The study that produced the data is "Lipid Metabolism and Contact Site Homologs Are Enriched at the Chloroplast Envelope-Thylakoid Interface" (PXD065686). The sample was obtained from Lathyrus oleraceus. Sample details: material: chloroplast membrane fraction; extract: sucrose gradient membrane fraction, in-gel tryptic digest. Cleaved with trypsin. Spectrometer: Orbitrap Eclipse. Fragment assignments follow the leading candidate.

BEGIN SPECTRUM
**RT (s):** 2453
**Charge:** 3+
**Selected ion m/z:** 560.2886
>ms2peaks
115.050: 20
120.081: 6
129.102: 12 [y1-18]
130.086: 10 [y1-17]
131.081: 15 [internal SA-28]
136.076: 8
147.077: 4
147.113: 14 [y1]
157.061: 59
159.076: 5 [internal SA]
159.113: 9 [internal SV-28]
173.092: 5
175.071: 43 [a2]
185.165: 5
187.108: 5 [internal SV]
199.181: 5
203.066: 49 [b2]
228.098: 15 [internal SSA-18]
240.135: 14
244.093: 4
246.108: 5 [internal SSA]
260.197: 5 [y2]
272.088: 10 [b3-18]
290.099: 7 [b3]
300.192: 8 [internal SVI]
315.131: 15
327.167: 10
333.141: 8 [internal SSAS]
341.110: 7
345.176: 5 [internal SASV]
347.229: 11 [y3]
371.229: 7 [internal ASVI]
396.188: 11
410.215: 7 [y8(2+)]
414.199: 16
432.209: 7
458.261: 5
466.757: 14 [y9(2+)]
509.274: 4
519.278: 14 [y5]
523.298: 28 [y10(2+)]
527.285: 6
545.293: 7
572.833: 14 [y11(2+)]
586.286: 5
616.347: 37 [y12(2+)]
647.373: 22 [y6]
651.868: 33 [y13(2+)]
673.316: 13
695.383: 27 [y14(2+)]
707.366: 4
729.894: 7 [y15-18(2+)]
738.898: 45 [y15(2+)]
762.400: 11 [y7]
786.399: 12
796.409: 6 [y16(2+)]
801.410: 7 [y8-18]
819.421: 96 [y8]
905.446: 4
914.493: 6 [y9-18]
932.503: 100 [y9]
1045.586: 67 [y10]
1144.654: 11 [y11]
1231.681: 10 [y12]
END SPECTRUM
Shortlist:
1) SDSSASVIIGDKGDSIK 0.99
Modifications: none; Theoretical neutral mass: 1677.8421 Da; Error: +1.1 ppm; Matched intensity: 76%; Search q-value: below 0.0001; Source protein: Voltage-dependent anion-selective channel protein 2 (KIW84_025012, A0A9D4YH14); Neutral mass: 1677.844 Da; Residues whose order the peaks leave open: G13-D14